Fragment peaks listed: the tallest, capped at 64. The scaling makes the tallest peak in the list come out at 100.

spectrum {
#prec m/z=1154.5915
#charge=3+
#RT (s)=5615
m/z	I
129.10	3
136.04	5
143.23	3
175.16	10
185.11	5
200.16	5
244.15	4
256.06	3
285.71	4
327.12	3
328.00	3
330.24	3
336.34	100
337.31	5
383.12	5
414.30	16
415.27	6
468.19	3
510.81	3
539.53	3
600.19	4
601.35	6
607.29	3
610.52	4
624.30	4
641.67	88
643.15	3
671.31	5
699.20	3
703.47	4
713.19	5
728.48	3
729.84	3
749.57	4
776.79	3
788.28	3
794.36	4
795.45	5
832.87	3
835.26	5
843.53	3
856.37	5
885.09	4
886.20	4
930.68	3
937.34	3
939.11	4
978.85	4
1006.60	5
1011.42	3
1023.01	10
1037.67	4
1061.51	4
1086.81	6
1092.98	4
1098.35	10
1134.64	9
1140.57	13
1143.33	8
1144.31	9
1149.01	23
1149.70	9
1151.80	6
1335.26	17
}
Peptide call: AVPEQIRPWVPGTYVTLGTDGFGFSDTRPAAR (0.90)
PTMs: none
Elemental formula: C157H237N43O46
Theoretical neutral mass: 3460.7528 Da
Precursor mass error: -0.0 ppm
Cleavages seen: 12 of 31
Residues the ladder does not order: A1-V2, P3-E4, Q5-R7, P8-V10, P11-V15, T16-G18, T19-D20, G21-G23, F24-D26, P29-A31
Peaks accounted for:
  136.04 imm Y
  143.23 a2
  175.16 y1
  285.71 y5^2
  336.34 y6^2
  414.30 y4
  415.27 y4+i
  510.81 y9^2
  641.67 y12^2
  671.31 y6
  749.57 y14^2
  794.36 b7
  885.09 y17^2
  1023.01 y28^3
  1098.35 y30^3
  1134.64 y22-H2O^2
  1143.33 y22^2
  1149.01 precursor-H2O^3

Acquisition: Sampled organism(s): Mycolicibacterium smegmatis. Recorded for this sample: material: whole cells; medium: Middlebrook 7H9; time: mid-exponential phase (OD600 0.8); genotype: wild type. Proteins were cut into peptides with trypsin. Spectrometer: Orbitrap Fusion. Fragment tolerance: 0.5 m/z.